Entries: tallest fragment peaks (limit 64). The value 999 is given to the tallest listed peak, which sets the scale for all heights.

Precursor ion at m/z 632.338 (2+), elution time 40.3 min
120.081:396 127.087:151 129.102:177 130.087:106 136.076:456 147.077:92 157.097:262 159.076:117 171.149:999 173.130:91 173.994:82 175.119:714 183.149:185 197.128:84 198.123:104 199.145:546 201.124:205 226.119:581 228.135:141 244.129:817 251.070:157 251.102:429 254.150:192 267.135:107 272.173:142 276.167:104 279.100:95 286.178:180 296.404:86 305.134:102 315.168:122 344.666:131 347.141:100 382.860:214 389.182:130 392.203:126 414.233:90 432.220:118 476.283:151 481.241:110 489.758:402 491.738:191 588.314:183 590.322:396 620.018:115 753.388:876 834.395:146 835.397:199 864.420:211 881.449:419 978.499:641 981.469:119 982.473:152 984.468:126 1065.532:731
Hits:
* VVSPQYNSITR (99%)
Mods: none
Monoisotopic mass: 1262.6619 Da
Intensity explained: 59%
Protein: Glutamate--tRNA ligase (gltX, A0A918PR85)
Protein positions: 127-137
Neutral mass: 1262.661 Da
Identified fragments: imm Y (136.076) | a2+ (171.149) | internal SI-CO (173.130) | y1+ (175.119) | internal PQ-CO (198.123) | b2+ (199.145) | internal SI (201.124) | internal PQ (226.119) | y2+ (276.167) | b3+ (286.178) | internal NSI (315.168) | internal PQY (389.182) | y7-H2O++ (432.220) | y4+ (476.283) | y8-NH3++ (481.241) | y8++ (489.758) | y5+ (590.322) | y6+ (753.388) | y7-NH3+ (864.420) | y7+ (881.449) | y8+ (978.499) | y9+ (1065.532)

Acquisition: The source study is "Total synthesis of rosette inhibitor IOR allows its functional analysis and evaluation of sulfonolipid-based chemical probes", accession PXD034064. Digest: trypsin.